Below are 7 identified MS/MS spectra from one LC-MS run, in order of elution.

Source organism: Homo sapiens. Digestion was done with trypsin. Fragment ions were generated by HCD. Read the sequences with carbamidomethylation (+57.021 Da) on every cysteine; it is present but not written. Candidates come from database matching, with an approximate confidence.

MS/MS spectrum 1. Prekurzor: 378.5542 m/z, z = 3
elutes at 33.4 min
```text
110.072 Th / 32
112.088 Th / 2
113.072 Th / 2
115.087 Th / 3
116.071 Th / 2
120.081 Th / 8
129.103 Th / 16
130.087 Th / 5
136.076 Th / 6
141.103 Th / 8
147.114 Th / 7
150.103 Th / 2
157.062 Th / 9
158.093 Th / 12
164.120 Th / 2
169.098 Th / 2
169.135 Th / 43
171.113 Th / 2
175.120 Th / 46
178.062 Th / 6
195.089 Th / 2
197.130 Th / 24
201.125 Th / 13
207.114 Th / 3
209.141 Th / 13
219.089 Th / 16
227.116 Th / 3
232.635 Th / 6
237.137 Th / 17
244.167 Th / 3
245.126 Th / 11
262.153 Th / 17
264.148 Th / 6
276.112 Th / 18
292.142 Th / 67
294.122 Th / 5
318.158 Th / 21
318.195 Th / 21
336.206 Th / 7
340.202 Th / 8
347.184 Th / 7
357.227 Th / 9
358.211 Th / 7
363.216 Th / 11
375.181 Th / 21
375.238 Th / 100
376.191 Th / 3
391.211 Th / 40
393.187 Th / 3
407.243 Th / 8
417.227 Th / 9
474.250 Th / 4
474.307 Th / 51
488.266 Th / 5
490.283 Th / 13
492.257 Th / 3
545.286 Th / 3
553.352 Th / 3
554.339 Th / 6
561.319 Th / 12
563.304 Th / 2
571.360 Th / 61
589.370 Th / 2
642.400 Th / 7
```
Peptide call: (+42.01)-GGHVVAPVLSR
Chance of being right: 0.99
Matched intensity: 64%
Backbone bonds with an ion: 9 of 10
Protein match: Glutathione hydrolase 5 proenzyme (GGT5, P36269)
Position in protein: 172-182
Assigned peaks: 110.07 (immonium H); 112.09 (immonium R-NH3); 141.10 (int(AP-CO)); 157.06 (b2); 158.09 (y1-NH3); 169.10 (int(AP)); 169.14 (int(PV-CO)); 171.11 (int(VA)); 175.12 (y1); 195.09 (int(GH)); 197.13 (int(PV)); 201.13 (int(LS)); 209.14 (int(HV-CO)); 237.14 (int(HV)); 245.13 (y2-NH3); 262.15 (y2); 276.11 (b3-H2O); 294.12 (b3); 336.21 (int(HVV)); 357.23 (y3-H2O); 358.21 (y3-NH3); 375.18 (b4-H2O); 375.24 (y3); 393.19 (b4); 407.24 (int(HVVA)); 474.25 (b5-H2O); 474.31 (y4); 492.26 (b5); 545.29 (b6-H2O); 553.35 (y5-H2O); 554.34 (y5-NH3); 571.36 (y5); 642.40 (y6)

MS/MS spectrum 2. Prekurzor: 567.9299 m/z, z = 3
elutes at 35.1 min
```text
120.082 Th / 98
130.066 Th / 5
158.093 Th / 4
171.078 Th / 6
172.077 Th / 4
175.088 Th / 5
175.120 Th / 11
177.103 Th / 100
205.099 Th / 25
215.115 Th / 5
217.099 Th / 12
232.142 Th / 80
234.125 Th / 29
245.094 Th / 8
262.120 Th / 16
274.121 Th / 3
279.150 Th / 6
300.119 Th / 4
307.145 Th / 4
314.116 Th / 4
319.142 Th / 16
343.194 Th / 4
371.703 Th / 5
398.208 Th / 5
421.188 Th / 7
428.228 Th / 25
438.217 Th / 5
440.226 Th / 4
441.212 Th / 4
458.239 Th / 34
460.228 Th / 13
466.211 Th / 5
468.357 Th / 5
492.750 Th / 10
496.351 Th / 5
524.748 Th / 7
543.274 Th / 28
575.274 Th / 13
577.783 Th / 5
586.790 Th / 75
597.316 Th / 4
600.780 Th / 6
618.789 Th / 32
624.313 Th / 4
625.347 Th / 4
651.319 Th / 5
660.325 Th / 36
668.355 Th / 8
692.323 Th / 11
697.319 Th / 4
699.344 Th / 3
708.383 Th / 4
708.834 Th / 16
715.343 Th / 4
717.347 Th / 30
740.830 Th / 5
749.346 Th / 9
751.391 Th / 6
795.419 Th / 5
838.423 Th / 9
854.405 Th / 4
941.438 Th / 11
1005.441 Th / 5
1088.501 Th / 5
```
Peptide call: GFNFSTESM(+15.99)ARPEGR
Chance of being right: 0.99
Matched intensity: 80%
Backbone bonds with an ion: 10 of 14
Protein match: Glutathione hydrolase 5 proenzyme (GGT5, P36269)
Position in protein: 301-315
Assigned peaks: 120.08 (immonium F); 158.09 (y1-NH3); 175.12 (y1); 177.10 (a2); 205.10 (b2); 215.12 (y2-NH3); 232.14 (y2); 234.13 (int(FN-CO)); 262.12 (int(FN)); 319.14 (b3); 343.19 (y6++); 428.23 (y8-CH4SO++); 438.22 (a4); 440.23 (y4-H2O); 441.21 (y4-NH3); 458.24 (y4); 460.23 (y8++); 466.21 (b4); 492.75 (y9-CH4SO++); 524.75 (y9++); 543.27 (y10-CH4SO++); 575.27 (y10++); 586.79 (y11-CH4SO++); 597.32 (y5-NH3); 618.79 (y11++); 660.33 (y12-CH4SO++); 668.36 (y6-NH3); 692.32 (y12++); 717.35 (y13-CH4SO++); 740.83 (y13-NH3++); 749.35 (y13++)

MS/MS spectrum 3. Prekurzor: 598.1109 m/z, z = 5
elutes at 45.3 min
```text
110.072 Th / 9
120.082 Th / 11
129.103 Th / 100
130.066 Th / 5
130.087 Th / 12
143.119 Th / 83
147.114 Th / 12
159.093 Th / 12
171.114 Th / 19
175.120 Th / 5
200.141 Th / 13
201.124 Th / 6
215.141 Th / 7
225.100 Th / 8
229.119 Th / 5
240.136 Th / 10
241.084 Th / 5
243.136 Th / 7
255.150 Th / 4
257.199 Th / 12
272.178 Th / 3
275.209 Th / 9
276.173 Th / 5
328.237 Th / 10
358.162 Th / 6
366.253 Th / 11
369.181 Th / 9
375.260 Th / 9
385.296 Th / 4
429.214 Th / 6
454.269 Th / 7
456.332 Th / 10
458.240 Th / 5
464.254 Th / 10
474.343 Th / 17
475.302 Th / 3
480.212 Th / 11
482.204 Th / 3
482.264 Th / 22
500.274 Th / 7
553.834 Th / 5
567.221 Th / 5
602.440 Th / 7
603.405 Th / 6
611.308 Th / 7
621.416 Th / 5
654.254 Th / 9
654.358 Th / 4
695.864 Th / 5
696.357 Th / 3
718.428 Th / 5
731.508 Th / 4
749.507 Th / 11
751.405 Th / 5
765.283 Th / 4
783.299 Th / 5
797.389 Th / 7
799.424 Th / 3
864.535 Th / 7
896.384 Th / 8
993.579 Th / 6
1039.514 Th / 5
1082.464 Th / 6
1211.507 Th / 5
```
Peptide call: AVEEKIEWLESHQDADIEDFKAKKK
Chance of being right: 0.90
Matched intensity: 61%
Backbone bonds with an ion: 10 of 24
Protein match: Endoplasmic reticulum chaperone BiP (HSPA5, P11021)
Position in protein: 597-621
Assigned peaks: 110.07 (immonium H); 120.08 (immonium F); 129.10 (y1-H2O); 130.09 (y1-NH3); 143.12 (a2); 147.11 (y1); 159.09 (immonium W); 171.11 (b2); 257.20 (y2-H2O); 275.21 (y2); 328.24 (int(KAK)); 358.16 (int(VEE)); 375.26 (y6++); 385.30 (y3-H2O); 429.21 (int(IEW)); 456.33 (y4-H2O); 474.34 (y4); 482.20 (int(ESHQ)); 500.27 (int(EEKI)); 553.83 (y9++); 602.44 (y5); 695.86 (y12-NH3++); 749.51 (y6); 799.42 (b7); 864.54 (y7); 993.58 (y8)

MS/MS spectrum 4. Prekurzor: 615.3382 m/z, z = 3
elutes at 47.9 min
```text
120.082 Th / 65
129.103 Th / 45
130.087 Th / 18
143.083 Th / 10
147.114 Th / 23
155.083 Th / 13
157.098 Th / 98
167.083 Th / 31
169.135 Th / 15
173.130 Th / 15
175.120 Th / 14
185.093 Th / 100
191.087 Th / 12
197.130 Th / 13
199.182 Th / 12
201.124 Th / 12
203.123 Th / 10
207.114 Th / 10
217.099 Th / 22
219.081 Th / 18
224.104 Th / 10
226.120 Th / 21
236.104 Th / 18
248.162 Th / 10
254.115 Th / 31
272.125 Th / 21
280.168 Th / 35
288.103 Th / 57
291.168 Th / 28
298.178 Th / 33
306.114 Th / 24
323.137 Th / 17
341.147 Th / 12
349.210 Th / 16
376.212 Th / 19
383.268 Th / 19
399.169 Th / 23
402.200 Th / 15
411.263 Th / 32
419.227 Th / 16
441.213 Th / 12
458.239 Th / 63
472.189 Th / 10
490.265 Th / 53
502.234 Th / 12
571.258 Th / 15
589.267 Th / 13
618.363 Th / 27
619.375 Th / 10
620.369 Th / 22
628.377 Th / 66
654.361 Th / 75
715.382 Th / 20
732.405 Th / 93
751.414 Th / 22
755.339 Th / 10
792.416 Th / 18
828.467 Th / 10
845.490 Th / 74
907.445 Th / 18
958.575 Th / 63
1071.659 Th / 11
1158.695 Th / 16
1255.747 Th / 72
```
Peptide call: SPSSMVPSILINKAQGSK
Chance of being right: 0.99
Matched intensity: 70%
Backbone bonds with an ion: 13 of 17
Protein match: Glutathione hydrolase 5 proenzyme (GGT5, P36269)
Position in protein: 467-484
Assigned peaks: 129.10 (y1-H2O); 130.09 (y1-NH3); 147.11 (y1); 157.10 (a2); 167.08 (b2-H2O); 169.14 (int(VP-CO)); 173.13 (int(SI-CO)); 185.09 (b2); 191.09 (int(SM-CO)); 197.13 (int(VP)); 201.12 (int(SI)); 219.08 (int(SM)); 254.12 (b3-H2O); 272.13 (b3); 280.17 (int(PSI-H2O)); 288.10 (int(SSM-H2O)); 291.17 (y3); 298.18 (int(PSI)); 306.11 (int(SSM)); 341.15 (b4-H2O); 402.20 (y4-NH3); 411.26 (int(PSIL)); 419.23 (y4); 472.19 (b5-H2O); 490.27 (y5); 502.23 (int(PSSMV)); 571.26 (b6-H2O); 589.27 (b6); 618.36 (y6); 619.38 (y12-H2O++); 628.38 (y12++); 715.38 (y7-NH3); 732.41 (y7); 755.34 (b8-H2O); 828.47 (y8-NH3); 845.49 (y8); 958.58 (y9); 1071.66 (y10); 1158.70 (y11); 1255.75 (y12)

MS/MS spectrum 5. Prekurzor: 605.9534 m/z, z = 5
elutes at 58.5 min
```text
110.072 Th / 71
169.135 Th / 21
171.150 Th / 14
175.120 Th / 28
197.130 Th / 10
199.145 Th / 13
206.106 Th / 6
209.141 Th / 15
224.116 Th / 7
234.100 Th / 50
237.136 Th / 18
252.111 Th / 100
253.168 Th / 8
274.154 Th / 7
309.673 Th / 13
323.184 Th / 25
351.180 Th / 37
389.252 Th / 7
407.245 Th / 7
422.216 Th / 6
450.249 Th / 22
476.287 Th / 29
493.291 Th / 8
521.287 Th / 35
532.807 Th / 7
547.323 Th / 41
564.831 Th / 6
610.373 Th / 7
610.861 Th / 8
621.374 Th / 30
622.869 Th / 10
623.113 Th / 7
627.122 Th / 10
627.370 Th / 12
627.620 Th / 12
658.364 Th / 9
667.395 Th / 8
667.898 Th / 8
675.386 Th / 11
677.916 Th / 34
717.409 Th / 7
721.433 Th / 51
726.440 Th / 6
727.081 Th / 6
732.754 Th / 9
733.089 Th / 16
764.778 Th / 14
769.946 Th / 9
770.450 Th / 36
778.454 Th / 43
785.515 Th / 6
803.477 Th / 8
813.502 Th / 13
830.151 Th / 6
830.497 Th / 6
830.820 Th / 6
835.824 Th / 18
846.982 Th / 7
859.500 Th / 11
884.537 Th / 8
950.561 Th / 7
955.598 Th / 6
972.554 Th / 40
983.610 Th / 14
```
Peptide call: GGHVVAPVLSRFLHNSILRPSLQASTLR
Chance of being right: 0.99
Matched intensity: 82%
Backbone bonds with an ion: 19 of 27
Protein match: Glutathione hydrolase 5 proenzyme (GGT5, P36269)
Position in protein: 172-199
Assigned peaks: 110.07 (immonium H); 169.14 (int(PV-CO)); 171.15 (int(VV-CO)); 175.12 (y1); 197.13 (int(PV)); 199.15 (int(VV)); 209.14 (int(HV-CO)); 224.12 (a3); 234.10 (b3-H2O); 237.14 (int(HV)); 252.11 (b3); 309.67 (b7++); 323.18 (a4); 351.18 (b4); 389.25 (y3); 407.25 (int(HVVA)); 450.25 (b5); 476.29 (y4); 493.29 (a6); 521.29 (b6); 547.32 (y5); 564.83 (y10++); 621.37 (y11++); 667.40 (b13++); 667.90 (b13++ 13C); 675.39 (y6); 677.92 (y12++); 717.41 (b8); 721.43 (y13++); 732.75 (y19+++); 733.09 (y19+++ 13C); 769.95 (y14-NH3++); 770.45 (y20+++); 778.45 (y14++); 803.48 (y21+++); 830.50 (b9); 835.82 (y22+++); 846.98 (y15++); 859.50 (y23+++); 972.55 (y9)

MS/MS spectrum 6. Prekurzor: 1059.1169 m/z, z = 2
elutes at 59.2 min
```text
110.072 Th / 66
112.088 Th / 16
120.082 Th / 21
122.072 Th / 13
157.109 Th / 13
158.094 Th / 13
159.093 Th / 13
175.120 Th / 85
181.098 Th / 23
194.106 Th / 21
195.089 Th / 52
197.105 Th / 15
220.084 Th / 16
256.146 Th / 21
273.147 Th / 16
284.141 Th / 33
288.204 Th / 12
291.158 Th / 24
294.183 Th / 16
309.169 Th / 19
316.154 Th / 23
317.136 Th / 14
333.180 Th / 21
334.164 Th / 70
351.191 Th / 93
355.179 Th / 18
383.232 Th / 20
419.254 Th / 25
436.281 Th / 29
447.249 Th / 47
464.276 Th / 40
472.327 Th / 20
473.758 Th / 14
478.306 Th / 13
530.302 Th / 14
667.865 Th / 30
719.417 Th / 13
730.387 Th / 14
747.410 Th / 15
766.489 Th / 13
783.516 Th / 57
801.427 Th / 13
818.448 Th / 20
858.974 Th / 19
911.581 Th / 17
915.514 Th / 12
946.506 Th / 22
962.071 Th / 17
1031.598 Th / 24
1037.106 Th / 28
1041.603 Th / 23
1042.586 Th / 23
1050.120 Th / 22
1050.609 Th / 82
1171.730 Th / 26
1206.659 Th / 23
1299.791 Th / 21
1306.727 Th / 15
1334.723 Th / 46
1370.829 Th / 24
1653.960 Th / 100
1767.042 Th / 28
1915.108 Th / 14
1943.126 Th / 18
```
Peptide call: HGRLPWAQLFQPTIALLR
Chance of being right: 0.99
Matched intensity: 80%
Backbone bonds with an ion: 13 of 17
Protein match: Glutathione hydrolase 5 proenzyme (GGT5, P36269)
Position in protein: 154-171
Assigned peaks: 110.07 (immonium H); 112.09 (immonium R-NH3); 120.08 (immonium F); 157.11 (y1-H2O); 158.09 (y1-NH3); 159.09 (immonium W); 175.12 (y1); 195.09 (b2); 256.15 (int(PW-CO)); 284.14 (int(PW)); 288.20 (y2); 333.18 (b3-H2O); 334.16 (b3-NH3); 351.19 (b3); 355.18 (int(PWA)); 383.23 (int(PTIA)); 436.28 (a4); 447.25 (b4-NH3); 464.28 (b4); 472.33 (y4); 530.30 (b9++); 667.87 (b11++); 719.42 (a6); 730.39 (b6-NH3); 747.41 (b6); 766.49 (y7-NH3); 783.52 (y7); 801.43 (b7-NH3); 818.45 (b7); 858.97 (b15++); 911.58 (y8); 915.51 (b16++); 946.51 (b8); 962.07 (y16++); 1050.12 (precursor-H2O++); 1050.61 (precursor-NH3++); 1171.73 (y10); 1206.66 (b10); 1299.79 (y11); 1306.73 (a11); 1334.72 (b11); 1370.83 (y12); 1653.96 (y14); 1767.04 (y15); 1915.11 (a17); 1943.13 (b17)

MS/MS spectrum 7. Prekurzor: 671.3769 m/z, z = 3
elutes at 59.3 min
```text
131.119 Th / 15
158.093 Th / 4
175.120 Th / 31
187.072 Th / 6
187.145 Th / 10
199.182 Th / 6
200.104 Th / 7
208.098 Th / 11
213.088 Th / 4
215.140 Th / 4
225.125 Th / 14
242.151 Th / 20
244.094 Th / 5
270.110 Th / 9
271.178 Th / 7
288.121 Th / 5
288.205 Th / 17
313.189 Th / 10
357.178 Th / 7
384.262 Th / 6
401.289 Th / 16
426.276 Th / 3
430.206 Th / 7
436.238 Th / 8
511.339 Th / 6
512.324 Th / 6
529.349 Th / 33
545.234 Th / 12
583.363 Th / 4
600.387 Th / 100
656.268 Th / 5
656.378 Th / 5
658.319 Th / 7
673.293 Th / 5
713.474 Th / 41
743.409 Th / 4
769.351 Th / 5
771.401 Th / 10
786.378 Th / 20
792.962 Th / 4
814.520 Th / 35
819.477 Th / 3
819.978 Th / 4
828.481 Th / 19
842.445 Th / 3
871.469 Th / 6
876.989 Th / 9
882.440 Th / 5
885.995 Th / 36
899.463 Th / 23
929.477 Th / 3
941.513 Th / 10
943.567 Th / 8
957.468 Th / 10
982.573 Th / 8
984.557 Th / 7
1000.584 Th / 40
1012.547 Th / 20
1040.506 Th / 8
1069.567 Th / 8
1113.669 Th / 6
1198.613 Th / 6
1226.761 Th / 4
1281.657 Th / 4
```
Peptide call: LQN(+0.98)ASRDLLGETLAQLIR
Chance of being right: 0.99
Matched intensity: 85%
Backbone bonds with an ion: 14 of 17
Protein match: Glutathione hydrolase 5 proenzyme (GGT5, P36269)
Position in protein: 345-362
Assigned peaks: 158.09 (y1-NH3); 175.12 (y1); 187.07 (int(N(+0.98)A)); 187.15 (int(TL-CO)); 200.10 (int(AQ)); 215.14 (int(TL)); 225.13 (b2-NH3); 242.15 (b2); 244.09 (int(QN(+0.98))); 270.11 (int(GET-H2O)); 271.18 (y2-NH3); 288.12 (int(GET)); 288.21 (y2); 313.19 (int(LAQ)); 357.18 (b3); 384.26 (y3-NH3); 401.29 (y3); 426.28 (int(LAQL)); 430.21 (int(N(+0.98)ASR)); 511.34 (y4-H2O); 512.32 (y4-NH3); 529.35 (y4); 583.36 (y5-NH3); 600.39 (y5); 713.47 (y6); 769.35 (b7-NH3); 786.38 (b7); 792.96 (y14++); 814.52 (y7); 819.48 (y15-H2O++); 819.98 (y15-H2O++ 13C); 828.48 (y15++); 871.47 (a8); 876.99 (y16-H2O++); 882.44 (b8-NH3); 886.00 (y16++); 899.46 (b8); 941.51 (y17-NH3++); 943.57 (y8); 982.57 (y9-H2O); 984.56 (a9); 1000.58 (y9); 1012.55 (b9); 1069.57 (b10); 1113.67 (y10); 1198.61 (b11); 1226.76 (y11); 1281.66 (b12-H2O)